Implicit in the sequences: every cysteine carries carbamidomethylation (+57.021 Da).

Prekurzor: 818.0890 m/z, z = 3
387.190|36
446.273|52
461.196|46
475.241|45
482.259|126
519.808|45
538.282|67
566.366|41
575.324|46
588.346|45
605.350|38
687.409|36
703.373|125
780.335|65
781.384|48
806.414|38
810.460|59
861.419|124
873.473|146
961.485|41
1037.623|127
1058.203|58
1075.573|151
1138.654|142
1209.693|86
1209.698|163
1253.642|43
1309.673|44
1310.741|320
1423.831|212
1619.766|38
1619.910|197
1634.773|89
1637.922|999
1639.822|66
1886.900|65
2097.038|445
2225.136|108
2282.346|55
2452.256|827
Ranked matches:
* LNKPICFFDLETTGIDIGKDR (90%)
Mods: only the fixed ones | Chemical formula: C109H174N28O34S | Calculated mass: 2451.2468 Da | Error: -0.7 ppm | Precursor neutral mass: 2451.245 Da
Fragment ions:
m/z 387.19: int TGID
m/z 538.28: y(10)^2
m/z 566.37: b(5)
m/z 588.35: y(5)
m/z 703.37: y(6)
m/z 780.34: int PICFFD
m/z 781.38: b(13)-H2O^2
m/z 873.47: b(7)
m/z 1075.57: y(10)
m/z 1619.77: b(14)-NH3
m/z 1886.90: y(16)
m/z 2097.04: y(18)
m/z 2225.14: y(19)
m/z 2452.26: parent

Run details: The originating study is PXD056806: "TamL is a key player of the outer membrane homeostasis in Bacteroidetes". Taxon: Flavobacterium johnsoniae. The sample: medium: CYE medium. For digestion, trypsin was used. Spectra from timsTOF Pro.